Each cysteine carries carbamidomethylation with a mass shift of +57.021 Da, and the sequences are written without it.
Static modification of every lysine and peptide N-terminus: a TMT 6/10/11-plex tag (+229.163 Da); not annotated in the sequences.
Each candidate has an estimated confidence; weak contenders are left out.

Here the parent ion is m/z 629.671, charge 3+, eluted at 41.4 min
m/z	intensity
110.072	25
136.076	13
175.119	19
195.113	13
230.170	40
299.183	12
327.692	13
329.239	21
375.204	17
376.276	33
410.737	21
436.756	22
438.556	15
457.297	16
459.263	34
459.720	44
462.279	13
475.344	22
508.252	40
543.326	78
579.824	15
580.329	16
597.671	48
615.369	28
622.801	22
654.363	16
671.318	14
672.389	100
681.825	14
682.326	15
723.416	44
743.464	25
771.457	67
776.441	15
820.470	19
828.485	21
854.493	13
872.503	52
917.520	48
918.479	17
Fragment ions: {"y(1)": 175.119, "y(5)": 543.326, "y(9) 2+": 508.252, "b(1)": 329.239, "b(2)": 457.297, "b(4)": 615.369, "b(5)": 672.389, "b(6)": 771.457, "b(7)": 872.503, "y(7)-H3PO4": 723.416, "y(8)-H3PO4": 820.470, "y(8)-H3PO4 2+": 410.737, "y(9)-H3PO4": 917.520, "y(9)-H3PO4 2+": 459.263, "b(7)-H2O": 854.493, "a(6)": 743.464, "internal PP": 195.113, "cleaved tag": 230.170}
Leading candidate: VQGTGVTPPPT(ph)PLGTR, probability 99%
Modified residues: phosphorylation on T11
Molecular formula: C77[13C]4H137N21[15N]O27P
Monoisotopic mass: 1885.9866 Da
Share of listed intensity explained: 61%
Species: Mus musculus
Residues the ladder does not order: G3-T4, P8-T11, P12-T15

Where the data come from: The sample material stems from Mus musculus. Liver lysed in 8 M urea, reduced, alkylated and trypsin-digested. Peptides TMT-labelled and pooled, fractionated by high-pH reverse-phase HPLC into 12 fractions, IMAC phosphopeptide enrichment, then LC-MS/MS on a Q Exactive Plus. Recorded for this sample: material: liver; extract: phosphopeptides (IMAC enrichment). Digestion of the proteins employed trypsin. Spectra from Q Exactive Plus, fragmentation method HCD.